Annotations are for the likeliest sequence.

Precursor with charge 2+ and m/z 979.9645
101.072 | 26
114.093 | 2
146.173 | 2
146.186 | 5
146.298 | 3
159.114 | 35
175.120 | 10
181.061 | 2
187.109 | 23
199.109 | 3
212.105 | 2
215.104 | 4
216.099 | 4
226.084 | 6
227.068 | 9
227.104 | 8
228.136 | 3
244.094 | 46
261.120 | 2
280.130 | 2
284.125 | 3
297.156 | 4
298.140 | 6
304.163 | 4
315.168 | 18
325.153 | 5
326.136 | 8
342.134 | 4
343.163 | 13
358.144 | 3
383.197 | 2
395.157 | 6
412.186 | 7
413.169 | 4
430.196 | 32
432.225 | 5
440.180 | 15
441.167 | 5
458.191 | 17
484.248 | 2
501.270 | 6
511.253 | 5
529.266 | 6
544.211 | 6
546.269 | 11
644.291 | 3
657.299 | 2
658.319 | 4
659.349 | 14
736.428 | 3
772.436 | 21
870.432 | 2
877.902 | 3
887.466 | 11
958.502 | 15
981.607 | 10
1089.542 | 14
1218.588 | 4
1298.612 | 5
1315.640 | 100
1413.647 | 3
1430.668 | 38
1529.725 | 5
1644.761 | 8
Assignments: Q immonium (101.072) | a2 (159.114) | y1 (175.120) | b2 (187.109) | int PE-CO (199.109) | int DV (215.104) | int QD-CO (216.099) | int PE (227.104) | int VQ (228.136) | int QD (244.094) | b3-H2O (297.156) | b3-NH3 (298.140) | y2 (304.163) | b3 (315.168) | int DPE (342.134) | int VQD (343.163) | int PEM (358.144) | b4-H2O (412.186) | b4-NH3 (413.169) | b4 (430.196) | y3 (432.225) | int QDVD (458.191) | a5 (501.270) | b5-H2O (511.253) | b5 (529.266) | int PEMAD (544.211) | y4 (546.269) | b6 (644.291) | int PEMADI (657.299) | y11^2 (658.319) | y5 (659.349) | y6 (772.436) | y7-NH3 (870.432) | y15-H2O^2 (877.902) | y7 (887.466) | y8 (958.502) | y9 (1089.542) | y10 (1218.588) | y11-NH3 (1298.612) | y11 (1315.640) | y12 (1430.668) | y13 (1529.725) | y14 (1644.761)
Putative peptide: SVQDVDPEMADILNQER [confident]
Formula: C80H131N23O32S | Theoretical neutral mass: 1957.9051 Da | Mass error: +4.8 ppm | Intensity explained: 85% | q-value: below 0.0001

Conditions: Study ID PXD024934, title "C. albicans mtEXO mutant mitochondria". Species sampled: Candida albicans. Sample details: material: isolated mitochondria; extract: FASP trypsin digest. Peptides were generated by digestion with trypsin. How were the spectra acquired? On LTQ Orbitrap Elite, using HCD.